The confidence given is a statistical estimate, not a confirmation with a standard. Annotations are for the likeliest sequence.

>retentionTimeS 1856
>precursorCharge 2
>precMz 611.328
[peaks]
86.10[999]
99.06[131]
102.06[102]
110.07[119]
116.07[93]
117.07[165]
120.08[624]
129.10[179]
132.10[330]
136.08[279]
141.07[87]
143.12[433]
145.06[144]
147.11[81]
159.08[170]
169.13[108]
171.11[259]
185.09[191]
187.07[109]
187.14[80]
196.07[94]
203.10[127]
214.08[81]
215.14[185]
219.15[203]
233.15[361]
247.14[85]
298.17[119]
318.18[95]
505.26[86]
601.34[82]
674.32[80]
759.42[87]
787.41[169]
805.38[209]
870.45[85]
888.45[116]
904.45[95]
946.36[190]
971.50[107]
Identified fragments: 132.10 y1, 233.15 y2, 187.07 b2, 674.32 b6, 787.41 b7, 888.45 b8, 215.14 y2-H2O, 870.45 b8-H2O, 971.50 b9-H2O, 159.08 a2, 759.42 a7, 185.09 internal TT-H2O, 203.10 internal TT, 601.34 internal PRYAL, 86.10 imm L/I, 102.06 imm E, 136.08 imm Y
Ranking: {"GEPRYALTTTL": "near certain"}
Formula: C54H88N14O18
Calculated mass: 1220.6401 Da
Backbone bonds with an ion: 6 of 10
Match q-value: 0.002
Protein match: MYG1 exonuclease (MYG1, Q9HB07)
Protein positions: 185-195
Precursor neutral mass: 1220.641 Da

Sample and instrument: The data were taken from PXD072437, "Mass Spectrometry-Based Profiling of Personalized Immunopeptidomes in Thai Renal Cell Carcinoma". Species: Homo sapiens. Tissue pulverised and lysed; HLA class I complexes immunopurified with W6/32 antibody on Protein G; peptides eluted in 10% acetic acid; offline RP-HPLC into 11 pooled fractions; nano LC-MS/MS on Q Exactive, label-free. The peptides were analyzed without enzymatic digestion. The mass spectrometer was Q Exactive HF.